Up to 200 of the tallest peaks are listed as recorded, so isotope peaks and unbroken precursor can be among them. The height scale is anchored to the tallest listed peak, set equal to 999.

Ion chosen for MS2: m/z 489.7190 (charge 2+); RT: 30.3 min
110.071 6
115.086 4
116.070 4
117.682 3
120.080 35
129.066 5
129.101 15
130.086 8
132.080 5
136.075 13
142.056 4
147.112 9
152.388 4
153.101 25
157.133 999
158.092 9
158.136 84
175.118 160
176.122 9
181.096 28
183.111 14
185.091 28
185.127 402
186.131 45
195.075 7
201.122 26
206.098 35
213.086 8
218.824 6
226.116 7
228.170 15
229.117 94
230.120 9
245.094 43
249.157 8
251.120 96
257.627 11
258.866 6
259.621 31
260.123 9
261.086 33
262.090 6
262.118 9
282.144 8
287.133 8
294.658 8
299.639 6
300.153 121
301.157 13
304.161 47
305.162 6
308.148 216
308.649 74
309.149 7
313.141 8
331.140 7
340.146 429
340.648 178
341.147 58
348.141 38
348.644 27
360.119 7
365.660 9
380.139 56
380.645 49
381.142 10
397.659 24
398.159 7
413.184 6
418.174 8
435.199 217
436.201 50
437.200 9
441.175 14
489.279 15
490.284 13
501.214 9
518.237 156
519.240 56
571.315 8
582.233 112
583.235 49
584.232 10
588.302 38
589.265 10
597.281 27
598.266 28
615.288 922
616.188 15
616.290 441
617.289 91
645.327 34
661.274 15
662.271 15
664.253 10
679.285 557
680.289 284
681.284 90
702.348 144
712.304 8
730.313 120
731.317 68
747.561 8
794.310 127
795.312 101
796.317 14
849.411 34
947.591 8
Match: ALDPM(ox)MER, probability 95%; alternatively ALDPMM(ox)ER, probability 5%
Positional isomers that this scan does not fully resolve.
Modifications: oxidation on M5; Intensity explained: 85%; Species: Homo sapiens; Precursor neutral mass: 977.423 Da
Identified fragments for the leading candidate: 157.133 (a2); 615.288 (y5-CH4SO); 679.285 (y5); 616.290 (y5-CH4SO isotope); 340.146 (y5^2); 185.127 (b2); 680.289 (y5 isotope); 435.199 (y3); 308.148 (y5-CH4SO^2); 340.648 (y5^2 isotope); 175.118 (y1); 518.237 (y4-CH4SO); 794.310 (y6); 300.153 (b3); 730.313 (y6-CH4SO); 582.233 (y4); 795.312 (y6 isotope); 229.117 (internal-LD); 617.289 (y5-CH4SO 2nd isotope); 158.136 (a2 isotope); 308.649 (y5-CH4SO^2 isotope); 731.317 (y6-CH4SO isotope); 341.147 (y5^2 2nd isotope); 519.240 (y4-CH4SO isotope); 436.201 (y3 isotope); 583.235 (y4 isotope); 304.161 (y2); 186.131 (b2 isotope); 245.094 (internal-PM(ox)); 261.086 (internal-ME); 185.091 (internal-DP-CO); 201.122 (internal-LD-CO); 397.659 (y6^2); 661.274 (y5-H2O); 796.317 (y6 2nd isotope); 301.157 (b3 isotope); 230.120 (internal-LD isotope); 158.092 (y1-NH3); 437.200 (y3 2nd isotope); 365.660 (y6-CH4SO^2); 176.122 (y1 isotope); 418.174 (y3-NH3); 282.144 (b3-H2O); 213.086 (internal-DP); 287.133 (y2-NH3); 360.119 (internal-DPM(ox)); 309.149 (y5-CH4SO^2 2nd isotope); 331.140 (y5-H2O^2); 398.159 (y6^2 isotope); 262.090 (internal-ME isotope); 305.162 (y2 isotope)

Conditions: The sample under study is from Homo sapiens. enzyme=trypsin. Fragmentation by HCD.